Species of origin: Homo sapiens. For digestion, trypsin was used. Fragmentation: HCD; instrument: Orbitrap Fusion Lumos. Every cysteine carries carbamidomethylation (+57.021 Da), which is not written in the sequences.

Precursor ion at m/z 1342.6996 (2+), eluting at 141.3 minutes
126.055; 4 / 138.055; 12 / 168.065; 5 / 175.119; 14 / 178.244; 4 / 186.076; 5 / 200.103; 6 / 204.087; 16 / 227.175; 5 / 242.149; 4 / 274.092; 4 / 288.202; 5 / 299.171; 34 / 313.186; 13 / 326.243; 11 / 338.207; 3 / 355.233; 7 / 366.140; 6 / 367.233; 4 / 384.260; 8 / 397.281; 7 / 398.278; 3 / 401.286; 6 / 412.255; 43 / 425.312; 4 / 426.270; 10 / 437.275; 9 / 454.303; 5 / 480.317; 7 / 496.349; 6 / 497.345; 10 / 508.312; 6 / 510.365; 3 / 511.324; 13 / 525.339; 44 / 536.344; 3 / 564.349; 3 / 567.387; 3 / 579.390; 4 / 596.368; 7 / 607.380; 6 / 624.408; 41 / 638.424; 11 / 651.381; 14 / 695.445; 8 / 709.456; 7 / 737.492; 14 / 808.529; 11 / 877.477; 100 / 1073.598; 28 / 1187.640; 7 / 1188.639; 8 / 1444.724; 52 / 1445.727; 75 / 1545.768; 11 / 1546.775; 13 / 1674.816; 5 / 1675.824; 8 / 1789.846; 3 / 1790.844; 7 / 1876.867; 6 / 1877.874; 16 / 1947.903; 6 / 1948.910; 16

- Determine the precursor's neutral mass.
  Evaluating 2 × (m/z − 1.00728) gives 2683.385 Da.

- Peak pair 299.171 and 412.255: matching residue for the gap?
  Difference 113.084, in line with leucine or isoleucine (L/I) (residue mass 113.084).

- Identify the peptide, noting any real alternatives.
  VAQLIVIASDETPCNPVPESYLIR
Assignment confidence: almost certain

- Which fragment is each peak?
  175.119: y1, 200.103: internal AQ, 227.175: internal LI, 242.149: internal QL, 288.202: y2, 299.171: b3, 313.186: internal AQL, 326.243: internal LIV, 355.233: internal QLI, 384.260: y3-NH3, 397.281: internal IVIA, 401.286: y3, 412.255: b4, 426.270: internal AQLI, 454.303: internal QLIV, 497.345: a5, 508.312: b5-NH3, 525.339: b5, 564.349: y4, 607.380: b6-NH3, 624.408: b6, 651.381: y5, 737.492: b7, 808.529: b8, 877.477: y7, 1073.598: y9, 1187.640: y10, 1188.639: y10 13C, 1444.724: y12, 1445.727: y12 13C, 1545.768: y13, 1546.775: y13 13C, 1674.816: y14, 1675.824: y14 13C, 1789.846: y15, 1876.867: y16, 1947.903: y17

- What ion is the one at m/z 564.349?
  At m/z 564.349: y4, corresponding to the last 4 residues (YLIR), charge 1+.

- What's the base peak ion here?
  m/z 877.477 represents y7, namely the last 7 residues (PESYLIR), charge 1+.

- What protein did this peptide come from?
  Cartilage intermediate layer protein 1 (CILP, O75339), residues 389 to 412.

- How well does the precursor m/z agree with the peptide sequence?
  The m/z calculates to 1342.7018, so the error is -1.7 ppm.